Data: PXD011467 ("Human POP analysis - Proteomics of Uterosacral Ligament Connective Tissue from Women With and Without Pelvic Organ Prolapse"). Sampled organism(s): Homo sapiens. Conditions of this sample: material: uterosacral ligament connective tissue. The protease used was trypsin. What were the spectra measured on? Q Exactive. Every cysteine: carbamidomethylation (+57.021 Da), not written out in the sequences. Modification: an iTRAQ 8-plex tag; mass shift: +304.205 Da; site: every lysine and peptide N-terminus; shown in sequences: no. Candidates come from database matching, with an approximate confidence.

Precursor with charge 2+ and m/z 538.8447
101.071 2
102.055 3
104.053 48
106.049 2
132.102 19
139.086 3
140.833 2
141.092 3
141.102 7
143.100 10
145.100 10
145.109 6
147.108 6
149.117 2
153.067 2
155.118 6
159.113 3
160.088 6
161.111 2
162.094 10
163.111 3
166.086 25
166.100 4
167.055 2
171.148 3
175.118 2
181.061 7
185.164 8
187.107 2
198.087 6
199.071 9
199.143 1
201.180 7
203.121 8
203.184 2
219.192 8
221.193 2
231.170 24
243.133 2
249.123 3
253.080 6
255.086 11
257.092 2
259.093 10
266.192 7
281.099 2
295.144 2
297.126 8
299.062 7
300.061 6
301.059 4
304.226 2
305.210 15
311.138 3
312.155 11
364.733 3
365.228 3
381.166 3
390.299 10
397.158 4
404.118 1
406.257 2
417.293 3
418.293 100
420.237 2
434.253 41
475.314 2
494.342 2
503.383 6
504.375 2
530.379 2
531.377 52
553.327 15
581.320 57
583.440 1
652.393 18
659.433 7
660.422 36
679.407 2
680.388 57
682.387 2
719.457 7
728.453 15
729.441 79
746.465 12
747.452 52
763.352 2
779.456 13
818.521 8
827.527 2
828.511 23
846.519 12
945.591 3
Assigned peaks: 132.102 is y1, 231.170 is y2, 418.293 is b1, 531.377 is b2, 660.422 is b3, 747.452 is b4, 846.519 is b5, 945.591 is b6, 729.441 is b4-H2O, 828.511 is b5-H2O, 390.299 is a1, 503.383 is a2, 719.457 is a4, 818.521 is a5, 159.113 is SV-CO internal, 171.148 is VV-CO internal, 187.107 is SV internal, 199.143 is VV internal, 243.133 is LQ[Deamidated] internal, 305.210 is cleaved tag
Sequence: LLQ[Deamidated]SVVI
Confidence: 0.99
PTMs: deamidation on Q3 | Theoretical neutral mass: 1075.6796 Da | Precursor mass error: -4.4 ppm | Cleavages seen: 6 of 6 | Species: Homo sapiens | Neutral mass: 1075.675 Da